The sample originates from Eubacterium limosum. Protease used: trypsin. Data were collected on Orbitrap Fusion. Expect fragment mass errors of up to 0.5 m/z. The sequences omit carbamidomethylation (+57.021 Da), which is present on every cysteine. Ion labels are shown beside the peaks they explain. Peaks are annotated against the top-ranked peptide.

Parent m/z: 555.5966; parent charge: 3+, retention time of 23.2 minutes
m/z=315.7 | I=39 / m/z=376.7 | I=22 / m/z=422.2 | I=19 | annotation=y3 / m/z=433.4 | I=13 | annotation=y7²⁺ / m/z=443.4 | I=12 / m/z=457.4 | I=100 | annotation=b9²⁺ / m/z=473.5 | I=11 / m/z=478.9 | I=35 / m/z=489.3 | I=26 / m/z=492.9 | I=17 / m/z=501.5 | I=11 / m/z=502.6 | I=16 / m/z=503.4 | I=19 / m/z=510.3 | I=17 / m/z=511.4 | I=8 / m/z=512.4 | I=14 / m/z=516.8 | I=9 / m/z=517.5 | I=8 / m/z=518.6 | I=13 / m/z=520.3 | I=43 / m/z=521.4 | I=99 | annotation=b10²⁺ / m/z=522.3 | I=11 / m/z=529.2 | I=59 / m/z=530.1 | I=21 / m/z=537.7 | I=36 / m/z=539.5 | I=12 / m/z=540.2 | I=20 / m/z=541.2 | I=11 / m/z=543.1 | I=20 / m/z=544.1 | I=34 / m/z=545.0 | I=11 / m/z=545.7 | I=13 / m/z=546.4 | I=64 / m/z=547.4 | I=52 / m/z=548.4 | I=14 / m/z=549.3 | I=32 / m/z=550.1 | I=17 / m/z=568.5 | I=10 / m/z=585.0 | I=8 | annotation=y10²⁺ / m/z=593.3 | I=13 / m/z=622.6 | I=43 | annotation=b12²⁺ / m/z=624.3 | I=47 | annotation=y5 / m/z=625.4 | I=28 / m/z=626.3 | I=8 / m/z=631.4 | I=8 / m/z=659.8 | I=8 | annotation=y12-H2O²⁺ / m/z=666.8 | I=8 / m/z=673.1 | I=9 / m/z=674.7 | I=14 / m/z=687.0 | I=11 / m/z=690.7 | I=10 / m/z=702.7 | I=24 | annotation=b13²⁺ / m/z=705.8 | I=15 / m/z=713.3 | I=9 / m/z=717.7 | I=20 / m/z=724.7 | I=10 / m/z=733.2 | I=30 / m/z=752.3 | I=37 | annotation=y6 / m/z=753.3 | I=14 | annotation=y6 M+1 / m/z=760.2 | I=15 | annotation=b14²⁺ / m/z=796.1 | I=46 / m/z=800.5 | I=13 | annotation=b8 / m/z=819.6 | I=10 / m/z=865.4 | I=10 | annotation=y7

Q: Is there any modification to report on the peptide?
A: No.

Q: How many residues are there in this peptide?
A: 15 amino acid residues.

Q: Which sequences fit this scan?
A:
1. TRAPASSEIQAMCDK (prob. 0.99)

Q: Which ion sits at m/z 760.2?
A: m/z 760.2 is assigned as b14²⁺, that is, the first 14 residues (TRAPASSEIQAMCD), charge 2+.

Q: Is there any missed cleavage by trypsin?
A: After R2; 1 in total.

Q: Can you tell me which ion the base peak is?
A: Peak m/z 457.4 -> b9²⁺: the first 9 residues (TRAPASSEI), charge 2+.

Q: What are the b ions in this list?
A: b8, b9, b10, b12, b13 and b14.